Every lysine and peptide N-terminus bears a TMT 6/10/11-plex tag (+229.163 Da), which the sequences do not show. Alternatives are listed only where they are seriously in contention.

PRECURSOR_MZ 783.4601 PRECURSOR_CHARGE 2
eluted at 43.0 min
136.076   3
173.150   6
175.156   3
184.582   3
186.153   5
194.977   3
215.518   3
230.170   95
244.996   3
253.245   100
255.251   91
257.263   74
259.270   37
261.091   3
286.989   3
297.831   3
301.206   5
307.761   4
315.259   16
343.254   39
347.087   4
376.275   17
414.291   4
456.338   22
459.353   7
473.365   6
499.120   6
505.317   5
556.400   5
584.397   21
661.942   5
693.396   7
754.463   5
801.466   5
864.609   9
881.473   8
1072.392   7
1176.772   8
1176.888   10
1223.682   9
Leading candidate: LLQTSTSTEK, 0.99
Molecular formula: C62[13C]8H122N14[15N]2O23
Calculated mass: 1564.9078 Da
Precursor mass error: -1.4 ppm
Explained intensity: 36%
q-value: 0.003
Precursor neutral mass: 1564.906 Da
Stretches of unproven order: S5-T6, S7-T8
Fragment annotation:
| m/z | ion |
|---|---|
| 230.170 | intact tag |
| 315.259 | a1 |
| 343.254 | b1 |
| 376.275 | y1 |
| 456.338 | b2 |
| 505.317 | y2 |
| 556.400 | a3 |
| 584.397 | b3 |
| 693.396 | y4 |
| 754.463 | b5-H2O |
| 881.473 | y6 |

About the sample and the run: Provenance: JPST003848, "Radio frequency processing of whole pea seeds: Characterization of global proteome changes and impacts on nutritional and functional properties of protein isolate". The sample originates from Lathyrus oleraceus subsp. oleraceus. Sample conditions: material: seed protein isolate. The protease here was trypsin. MS/MS acquired on Q Exactive.